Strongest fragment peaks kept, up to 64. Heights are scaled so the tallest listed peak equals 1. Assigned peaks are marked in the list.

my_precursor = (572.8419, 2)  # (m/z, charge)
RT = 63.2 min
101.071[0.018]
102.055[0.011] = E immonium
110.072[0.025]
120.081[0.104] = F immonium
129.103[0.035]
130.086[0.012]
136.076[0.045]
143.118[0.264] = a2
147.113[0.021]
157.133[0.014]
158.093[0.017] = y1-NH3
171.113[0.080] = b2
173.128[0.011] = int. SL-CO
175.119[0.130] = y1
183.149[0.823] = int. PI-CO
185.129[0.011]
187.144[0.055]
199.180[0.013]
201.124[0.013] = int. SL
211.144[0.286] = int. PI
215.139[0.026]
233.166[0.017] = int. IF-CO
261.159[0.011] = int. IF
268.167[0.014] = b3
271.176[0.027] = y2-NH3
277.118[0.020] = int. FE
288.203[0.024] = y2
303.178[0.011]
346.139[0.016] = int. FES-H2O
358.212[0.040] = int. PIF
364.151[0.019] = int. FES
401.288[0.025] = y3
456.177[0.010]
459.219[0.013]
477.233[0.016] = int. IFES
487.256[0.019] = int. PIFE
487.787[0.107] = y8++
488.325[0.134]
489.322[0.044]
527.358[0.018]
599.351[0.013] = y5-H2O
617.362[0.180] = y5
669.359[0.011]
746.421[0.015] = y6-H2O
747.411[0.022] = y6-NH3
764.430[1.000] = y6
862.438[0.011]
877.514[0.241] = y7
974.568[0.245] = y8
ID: AVPIFESLIR (confidence 99%)
Modified residues: none
Calculated mass: 1143.6652 Da
Cleavages seen: 7 of 9
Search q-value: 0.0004
Residues whose order the peaks leave open: A1-V2, E6-S7

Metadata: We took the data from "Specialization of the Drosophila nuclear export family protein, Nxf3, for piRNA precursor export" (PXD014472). Organism of origin: Drosophila melanogaster. The study asks how piRNA precursors from dual-strand clusters in Drosophila ovaries are exported from the nucleus, and identifies Bootlegger and Nxf3 as required factors. Nxf3 was immunoprecipitated from wild-type ovaries and its co-purifying proteins were identified by mass spectrometry. The peptides result from digestion with trypsin. Tandem mass spectra were obtained on Q Exactive HF by means of HCD fragmentation.